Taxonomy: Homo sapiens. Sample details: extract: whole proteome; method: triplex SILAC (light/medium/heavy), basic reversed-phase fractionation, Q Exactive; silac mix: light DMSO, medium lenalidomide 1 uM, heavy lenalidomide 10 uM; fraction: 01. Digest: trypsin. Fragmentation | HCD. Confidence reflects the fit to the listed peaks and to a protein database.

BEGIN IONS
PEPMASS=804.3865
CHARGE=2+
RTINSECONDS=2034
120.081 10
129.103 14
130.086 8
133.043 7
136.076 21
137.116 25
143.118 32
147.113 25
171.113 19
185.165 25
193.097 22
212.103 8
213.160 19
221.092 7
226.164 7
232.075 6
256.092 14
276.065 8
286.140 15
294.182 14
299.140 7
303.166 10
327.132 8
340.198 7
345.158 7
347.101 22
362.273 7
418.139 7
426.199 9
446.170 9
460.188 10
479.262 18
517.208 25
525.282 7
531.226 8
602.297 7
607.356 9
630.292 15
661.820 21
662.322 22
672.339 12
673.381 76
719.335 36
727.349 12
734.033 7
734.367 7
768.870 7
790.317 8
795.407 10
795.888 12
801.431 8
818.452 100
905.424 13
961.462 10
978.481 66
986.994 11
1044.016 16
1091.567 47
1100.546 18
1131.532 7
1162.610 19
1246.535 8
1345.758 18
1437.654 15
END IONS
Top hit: AVDC(cam)ALC(cam)PNKGGAFK (99%)
Mods: carbamidomethylation on C4 and carbamidomethylation on C7 | Chemical formula: C68H110N20O21S2 | Precursor mass error: -0.7 ppm | Explained intensity: 61% | Backbone bonds with an ion: 11 of 14 | Observed mass: 1606.758 Da | Residues the ladder does not order: P8-N9, G11-A13
Assigned peaks: {"y8": 818.452, "y9": 978.481, "y10": 1091.567, "y13²⁺": 719.335, "a2": 143.118, "b5": 517.208, "y1": 147.113, "y12²⁺+i": 662.322, "internal DC(cam)A": 347.101, "y12²⁺": 661.820, "y11": 1162.610, "b2": 171.113, "y5": 479.262, "b3": 286.140, "b6": 630.292, "y13": 1437.654, "y2": 294.182, "y1-H2O": 129.103, "Imm-F": 120.081, "y9-NH3": 961.462, "internal DC(cam)AL": 460.188, "y6": 607.356, "b4": 446.170, "b7": 790.317, "y1-NH3": 130.086, "internal PN": 212.103, "y8-NH3": 801.431, "internal DC(cam)": 276.065, "y14²⁺": 768.870, "internal PNKGGA": 525.282, "internal C(cam)AL": 345.158, "a6": 602.297, "Imm-C(cam)": 133.043, "internal PNK": 340.198, "internal C(cam)A": 232.075}